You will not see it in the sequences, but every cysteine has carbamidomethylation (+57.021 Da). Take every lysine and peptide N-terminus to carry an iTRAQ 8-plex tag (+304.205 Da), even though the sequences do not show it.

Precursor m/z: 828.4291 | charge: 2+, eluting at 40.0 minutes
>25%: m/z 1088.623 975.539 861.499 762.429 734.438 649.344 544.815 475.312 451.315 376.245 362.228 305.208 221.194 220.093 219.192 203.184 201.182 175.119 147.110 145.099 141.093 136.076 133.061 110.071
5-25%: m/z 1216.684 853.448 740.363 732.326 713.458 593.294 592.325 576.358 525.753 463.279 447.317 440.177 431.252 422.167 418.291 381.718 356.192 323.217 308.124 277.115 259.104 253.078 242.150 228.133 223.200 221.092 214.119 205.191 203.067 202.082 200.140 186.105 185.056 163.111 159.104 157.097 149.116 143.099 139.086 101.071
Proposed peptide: ASEGIVNLQYGSN
Match probability: 0.99
Modifications: only the fixed ones; Error: -2.0 ppm; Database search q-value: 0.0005; Source protein: Transgelin (C7M84_013682, A0A423U9T8); Specificity: one end was not made by the enzyme
Fragment annotation:
101.071	Imm-Q
133.061	y(1)
136.076	Imm-Y
202.082	y(2)-18
203.067	y(2)-17
220.093	y(2)
259.104	y(3)-18
277.115	y(3)
308.124	internal-YGS
356.192	internal-NLQ
422.167	y(4)-18
440.177	y(4)
463.279	b(2)
592.325	b(3)
649.344	b(4)
734.438	a(5)
762.429	b(5)
861.499	b(6)
975.539	b(7)
1088.623	b(8)
1216.684	b(9)

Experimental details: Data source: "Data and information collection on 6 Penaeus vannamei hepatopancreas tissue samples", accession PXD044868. This one is from Penaeus vannamei. Recorded for this sample: material: hepatopancreas; treatment: white spot syndrome virus infection; time: 12 h post infection. Enzyme used for proteolysis: trypsin. Acquisition was done on Q Exactive HF.